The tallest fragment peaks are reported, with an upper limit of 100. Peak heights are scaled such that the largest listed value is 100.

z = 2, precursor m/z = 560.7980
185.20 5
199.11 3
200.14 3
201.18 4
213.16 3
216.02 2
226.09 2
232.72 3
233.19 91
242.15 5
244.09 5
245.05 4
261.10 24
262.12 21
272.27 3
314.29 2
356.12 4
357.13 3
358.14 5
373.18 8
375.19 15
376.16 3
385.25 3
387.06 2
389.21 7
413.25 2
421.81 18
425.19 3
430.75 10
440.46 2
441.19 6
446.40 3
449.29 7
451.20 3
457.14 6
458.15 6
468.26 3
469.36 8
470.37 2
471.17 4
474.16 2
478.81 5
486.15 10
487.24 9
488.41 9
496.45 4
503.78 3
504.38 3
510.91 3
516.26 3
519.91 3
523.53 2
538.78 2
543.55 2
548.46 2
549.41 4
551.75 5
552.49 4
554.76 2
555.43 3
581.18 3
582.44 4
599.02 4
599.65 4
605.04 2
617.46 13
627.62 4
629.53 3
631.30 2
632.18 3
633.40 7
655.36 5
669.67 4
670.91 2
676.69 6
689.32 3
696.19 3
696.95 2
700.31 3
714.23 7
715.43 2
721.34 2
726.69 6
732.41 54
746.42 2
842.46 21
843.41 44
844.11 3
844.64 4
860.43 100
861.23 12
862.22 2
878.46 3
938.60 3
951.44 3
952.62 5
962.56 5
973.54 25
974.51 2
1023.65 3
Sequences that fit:
1. FLQDEIIDK, probability 0.99
Mods: none
Elemental formula: C51H81N11O17
Precursor error: +0.2 ppm
Explained intensity: 59%
Cleavages seen: 6 of 8
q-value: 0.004
Source protein: Sorting nexin-3 (Snx3, O70492)
Location: 144-152
Organism: Mus musculus
Neutral mass: 1119.581 Da
Stretches of unproven order: E5-I6, D8-K9
Matched peaks:
233.19  a2+
261.10  b2+
262.12  y2+
375.19  y3+
376.16  y3+ 13C
389.21  b3+
421.81  y7-H2O++
430.75  y7++
486.15  b4-H2O+
617.46  y5+
732.41  y6+
746.42  b6+
842.46  b7-NH3+ or y7-H2O+
843.41  y7-NH3+
860.43  y7+
973.54  y8+

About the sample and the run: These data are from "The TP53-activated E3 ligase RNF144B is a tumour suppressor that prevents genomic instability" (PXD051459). The material is from Mus musculus. The sample: material: oncogene-expressing (E1A, HRas G12V) mouse embryonic fibroblasts; genotype: control shRNA (Renilla); medium: DMEM with 10% FBS. Proteolysis: trypsin. Mass spectrometer: Orbitrap Eclipse. Fragmentation method: HCD. Fragment m/z values are accurate only to about 0.5.